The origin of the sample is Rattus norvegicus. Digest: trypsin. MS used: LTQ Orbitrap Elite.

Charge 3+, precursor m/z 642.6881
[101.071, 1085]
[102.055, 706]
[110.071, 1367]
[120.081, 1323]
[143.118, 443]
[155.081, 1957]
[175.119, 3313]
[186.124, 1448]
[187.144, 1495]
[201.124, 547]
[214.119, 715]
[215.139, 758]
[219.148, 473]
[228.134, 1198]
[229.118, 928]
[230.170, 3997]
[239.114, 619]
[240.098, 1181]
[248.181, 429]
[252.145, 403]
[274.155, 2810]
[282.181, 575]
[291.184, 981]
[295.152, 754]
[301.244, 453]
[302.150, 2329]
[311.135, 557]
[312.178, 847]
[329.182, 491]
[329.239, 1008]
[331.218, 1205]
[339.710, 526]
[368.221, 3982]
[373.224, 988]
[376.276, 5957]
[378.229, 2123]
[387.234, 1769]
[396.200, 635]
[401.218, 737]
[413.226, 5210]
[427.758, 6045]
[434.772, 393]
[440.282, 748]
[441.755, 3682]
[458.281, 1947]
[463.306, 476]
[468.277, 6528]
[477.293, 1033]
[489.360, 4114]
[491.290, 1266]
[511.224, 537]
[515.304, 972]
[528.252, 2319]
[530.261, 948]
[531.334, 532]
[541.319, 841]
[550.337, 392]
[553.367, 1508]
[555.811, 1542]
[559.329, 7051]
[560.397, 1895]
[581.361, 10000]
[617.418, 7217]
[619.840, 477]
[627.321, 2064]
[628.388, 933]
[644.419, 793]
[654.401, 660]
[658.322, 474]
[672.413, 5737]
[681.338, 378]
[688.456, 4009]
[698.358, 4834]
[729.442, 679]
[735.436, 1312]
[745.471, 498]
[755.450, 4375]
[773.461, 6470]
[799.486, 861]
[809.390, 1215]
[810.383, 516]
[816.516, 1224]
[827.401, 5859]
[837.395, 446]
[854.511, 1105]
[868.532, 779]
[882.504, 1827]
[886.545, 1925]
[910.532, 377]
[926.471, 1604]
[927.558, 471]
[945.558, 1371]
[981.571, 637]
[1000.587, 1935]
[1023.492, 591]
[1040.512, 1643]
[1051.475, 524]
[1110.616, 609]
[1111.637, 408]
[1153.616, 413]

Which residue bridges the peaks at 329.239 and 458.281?
The interval measures 129.042 and matches glutamate (E), residue mass 129.043.

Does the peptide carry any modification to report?
The answer is yes: a TMT 6/10/11-plex tag on the N-terminus.

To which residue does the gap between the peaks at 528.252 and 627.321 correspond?
The gap amounts to 99.069; the matching residue is valine (V) at residue mass 99.068.

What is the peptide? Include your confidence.
1) [TMT6plex]-VETITLNVEAVDTHR: 99%

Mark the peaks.
b3	559.329
b5	773.461
y7	827.401
b4	672.413
y3	413.226
y6	698.358
b5-H2O	755.450
whole tag	230.170
y1	175.119
y4	528.252
y5	627.321
b2	458.281
b7	1000.587
b6	886.545
y9	1040.512
y8	926.471
immonium H	110.071
y7-H2O	809.390
b1	329.239
y2	312.178
b3-H2O	541.319
a4	644.419
b6-H2O	868.532
y2-NH3	295.152
immonium E	102.055
b4-H2O	654.401
y3-NH3	396.200
y9-NH3	1023.492
y4-NH3	511.224
a3	531.334
a5	745.471
internal TLN	329.182
a1	301.244
y6-NH3	681.338